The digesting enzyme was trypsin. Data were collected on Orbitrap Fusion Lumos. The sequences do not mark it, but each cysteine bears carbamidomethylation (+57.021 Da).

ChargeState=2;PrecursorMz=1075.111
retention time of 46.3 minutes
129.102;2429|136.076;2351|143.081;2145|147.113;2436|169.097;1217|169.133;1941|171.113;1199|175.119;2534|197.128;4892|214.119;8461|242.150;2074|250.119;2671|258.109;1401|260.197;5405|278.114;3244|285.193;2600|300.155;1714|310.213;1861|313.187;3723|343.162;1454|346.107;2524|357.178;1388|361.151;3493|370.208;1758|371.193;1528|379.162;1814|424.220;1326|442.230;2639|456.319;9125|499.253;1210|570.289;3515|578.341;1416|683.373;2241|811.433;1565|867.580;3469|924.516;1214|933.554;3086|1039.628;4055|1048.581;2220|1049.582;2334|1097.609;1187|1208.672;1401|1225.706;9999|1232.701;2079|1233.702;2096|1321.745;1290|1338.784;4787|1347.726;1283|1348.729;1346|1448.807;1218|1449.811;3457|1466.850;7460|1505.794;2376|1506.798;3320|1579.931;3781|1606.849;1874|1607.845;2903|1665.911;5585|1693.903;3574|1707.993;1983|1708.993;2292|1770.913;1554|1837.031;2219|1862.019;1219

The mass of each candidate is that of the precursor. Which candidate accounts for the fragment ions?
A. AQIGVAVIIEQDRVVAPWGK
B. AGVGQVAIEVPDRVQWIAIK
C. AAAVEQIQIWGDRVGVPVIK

Best fit: C

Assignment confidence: high, 99%
Fragment matches:
m/z 147.113: y1+
m/z 260.197: y2+
m/z 456.319: y4+
m/z 867.580: y8+
m/z 1039.628: y10+
m/z 1225.706: y11+
m/z 1338.784: y12+
m/z 1466.850: y13+
m/z 1579.931: y14+
m/z 1707.993: y15+
m/z 1837.031: y16+
m/z 143.081: b2+
m/z 214.119: b3+
m/z 313.187: b4+
m/z 442.230: b5+
m/z 570.289: b6+
m/z 683.373: b7+
m/z 811.433: b8+
m/z 924.516: b9+
m/z 1693.903: b16+
m/z 129.102: y1-H2O+
m/z 1208.672: y11-NH3+
m/z 1449.811: y13-NH3+
m/z 424.220: b5-H2O+
m/z 285.193: a4+
m/z 1665.911: a16+
m/z 169.133: int. VP-CO
m/z 171.113: int. AV
m/z 197.128: int. VP
m/z 242.150: int. QI
m/z 258.109: int. EQ
m/z 300.155: int. AVE
m/z 310.213: int. PVI
m/z 357.178: int. VEQ
m/z 370.208: int. QIQ
m/z 371.193: int. EQI
m/z 499.253: int. EQIQ
m/z 1708.993: y15+ 13C
Another precursor seems to contribute: NYTYTGTDAIDEIIFQKR, charge 2, m/z 1074.53; its peaks: y1+ 175.119, b2+ 278.114, b3+ 379.162, y4+ 578.341, y7+ 933.554, y8+ 1048.581, y10+ 1232.701, y11+ 1347.726, y13+ 1505.794, y14+ 1606.849